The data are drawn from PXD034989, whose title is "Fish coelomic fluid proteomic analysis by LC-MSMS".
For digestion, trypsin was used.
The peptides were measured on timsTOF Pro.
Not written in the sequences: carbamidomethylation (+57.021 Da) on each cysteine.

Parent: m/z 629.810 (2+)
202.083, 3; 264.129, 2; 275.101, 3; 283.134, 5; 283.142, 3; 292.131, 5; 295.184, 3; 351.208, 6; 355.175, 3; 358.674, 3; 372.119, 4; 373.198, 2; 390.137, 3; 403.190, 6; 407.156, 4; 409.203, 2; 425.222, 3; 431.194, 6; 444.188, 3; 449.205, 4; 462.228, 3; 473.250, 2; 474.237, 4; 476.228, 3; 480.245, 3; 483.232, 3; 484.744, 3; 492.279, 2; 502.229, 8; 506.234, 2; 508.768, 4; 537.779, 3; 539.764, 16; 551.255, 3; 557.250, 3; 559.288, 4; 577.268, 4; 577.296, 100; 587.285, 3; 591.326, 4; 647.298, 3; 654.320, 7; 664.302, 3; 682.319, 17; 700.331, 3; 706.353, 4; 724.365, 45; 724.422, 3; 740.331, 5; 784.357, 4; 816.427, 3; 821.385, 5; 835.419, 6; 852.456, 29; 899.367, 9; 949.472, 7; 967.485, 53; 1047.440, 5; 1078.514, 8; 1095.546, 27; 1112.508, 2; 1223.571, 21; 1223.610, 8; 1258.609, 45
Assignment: YQDKFPEGFK
Assignment confidence: 99%
PTMs: none; From protein: Complement factor H-like (LOC106598656, A0ABM3EHC4); Observed mass: 1257.605 Da
Peak annotations: y(3)+ 351.208 | y(4)+ 480.245 | y(5)+ 577.296 | y(6)+ 724.365 | y(7)+ 852.456 | y(8)+ 967.485 | y(9)+ 1095.546 | b(2)+ 292.131 | b(3)+ 407.156 | b(5)+ 682.319 | b(9)+ 1112.508 | y(4)-H2O+ 462.228 | y(5)-H2O+ 559.288 | y(6)-H2O+ 706.353 | y(8)-H2O+ 949.472 | y(9)-NH3+ 1078.514 | y(9)-NH3++ 539.764 | b(2)-NH3+ 275.101 | b(5)-H2O+ 664.302 | a(2)+ 264.129 | a(5)+ 654.320 | prec+ 1258.609 | internal-FPEG 431.194